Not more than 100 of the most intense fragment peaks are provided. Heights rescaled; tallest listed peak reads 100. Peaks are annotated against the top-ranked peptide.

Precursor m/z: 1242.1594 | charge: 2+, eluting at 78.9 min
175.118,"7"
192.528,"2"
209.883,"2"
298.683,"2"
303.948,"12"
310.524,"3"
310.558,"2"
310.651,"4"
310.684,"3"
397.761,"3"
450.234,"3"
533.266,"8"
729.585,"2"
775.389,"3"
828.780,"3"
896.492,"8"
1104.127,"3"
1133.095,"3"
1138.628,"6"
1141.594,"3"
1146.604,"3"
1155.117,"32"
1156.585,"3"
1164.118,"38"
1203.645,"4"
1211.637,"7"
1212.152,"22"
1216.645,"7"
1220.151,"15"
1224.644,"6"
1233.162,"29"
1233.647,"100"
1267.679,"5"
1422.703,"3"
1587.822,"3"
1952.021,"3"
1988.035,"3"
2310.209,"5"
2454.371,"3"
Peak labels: {"y1": 175.118, "y4": 533.266, "y6": 775.389, "y10": 1216.645, "y13": 1587.822, "y20++": 1164.118, "b8": 896.492, "b10": 1138.628, "b11": 1267.679, "b20++": 1155.117, "y20-NH3": 2310.209, "b20-NH3++": 1146.604, "prec-H2O++": 1233.162, "prec-NH3++": 1233.647}
Putative IDs:
1. RANLLQAEIEELRATLEQTER (0.90)
Modifications: none
Chemical formula: C104H179N33O37
Calculated monoisotopic mass: 2482.3140 Da
Residues the ladder does not order: A2-E8, I9-E10, L12-T15, L16-E17, Q18-E20

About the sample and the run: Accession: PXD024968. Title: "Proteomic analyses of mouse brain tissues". Species sampled: Mus musculus. Proteolysis: trypsin. The mass spectrometer used was Q Exactive HF, with HCD as the fragmentation method.